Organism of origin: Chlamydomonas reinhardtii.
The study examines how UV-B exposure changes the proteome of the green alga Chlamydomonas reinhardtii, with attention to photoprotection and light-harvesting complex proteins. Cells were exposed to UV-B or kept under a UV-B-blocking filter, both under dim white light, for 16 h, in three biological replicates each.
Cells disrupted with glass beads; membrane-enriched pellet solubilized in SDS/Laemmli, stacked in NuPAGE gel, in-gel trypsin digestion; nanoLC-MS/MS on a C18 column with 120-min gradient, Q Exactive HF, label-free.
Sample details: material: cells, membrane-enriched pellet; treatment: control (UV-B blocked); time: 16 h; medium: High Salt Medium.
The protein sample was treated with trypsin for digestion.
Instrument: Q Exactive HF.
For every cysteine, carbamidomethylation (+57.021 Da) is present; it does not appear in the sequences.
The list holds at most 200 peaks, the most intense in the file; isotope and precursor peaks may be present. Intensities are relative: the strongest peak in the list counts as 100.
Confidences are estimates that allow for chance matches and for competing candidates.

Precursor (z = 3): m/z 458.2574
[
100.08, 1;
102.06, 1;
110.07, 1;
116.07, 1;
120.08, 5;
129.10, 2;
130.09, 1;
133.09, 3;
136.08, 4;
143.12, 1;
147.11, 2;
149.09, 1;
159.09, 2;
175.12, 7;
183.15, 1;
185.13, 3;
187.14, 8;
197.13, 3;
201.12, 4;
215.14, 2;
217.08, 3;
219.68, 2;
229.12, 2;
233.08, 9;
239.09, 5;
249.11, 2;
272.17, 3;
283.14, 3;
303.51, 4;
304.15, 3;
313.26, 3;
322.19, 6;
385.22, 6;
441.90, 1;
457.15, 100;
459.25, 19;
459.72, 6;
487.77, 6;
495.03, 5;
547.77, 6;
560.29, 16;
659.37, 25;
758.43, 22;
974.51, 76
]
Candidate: LATLSEVVTHFR (confidence 0.99)
Modifications: none | Elemental formula: C62H101N17O18 | Calculated mass: 1371.7510 Da | Bonds covered: 7 of 11 | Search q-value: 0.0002 | Protein match: Uncharacterized protein (CHLRE_16g675400v5, A0A2K3CVF7) | Position in protein: 319-330 | Protein's organism: Chlamydomonas reinhardtii | Order not shown by the fragments: L1-A2, T3-L4, S5-E6, T9-H10
Labelled peaks: 175.12: y1, 322.19: y2, 560.29: y4, 659.37: y5, 758.43: y6, 974.51: y8, 185.13: b2, 187.14: TL-CO internal, 197.13: TL-H2O internal, 201.12: LS internal, 215.14: TL internal, 217.08: SE internal, 229.12: EV internal, 102.06: Imm-E, 110.07: Imm-H, 120.08: Imm-F